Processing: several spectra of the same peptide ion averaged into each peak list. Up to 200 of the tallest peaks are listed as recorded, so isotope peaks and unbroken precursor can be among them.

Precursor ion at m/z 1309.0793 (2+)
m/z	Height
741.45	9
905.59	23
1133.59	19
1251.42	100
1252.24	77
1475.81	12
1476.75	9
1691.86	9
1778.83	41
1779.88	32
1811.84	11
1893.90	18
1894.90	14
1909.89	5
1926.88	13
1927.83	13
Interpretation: KNS[+79.9663]NTVDSSENVEEVVDNLTSEK
Match confidence: 0.70
Could also be: KNSNT[+79.9663]VDSSENVEEVVDNLTSEK, probability 0.20
Assignments (first sequence): b7-H3PO4 741.45, y8 905.59, y10 1133.59, y13 1475.81, y13 isotope 1476.75, y15 1691.86, y16 1778.83, y16 isotope 1779.88, b16 1811.84, y17 1893.90, y17 isotope 1894.90, b17-NH3 1909.89, b17 1926.88, b17 isotope 1927.83

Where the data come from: Origin (species): Plasmodium falciparum. Ion dissociation was performed by CID. Fragments were measured at unit resolution, so match them within 0.5 m/z.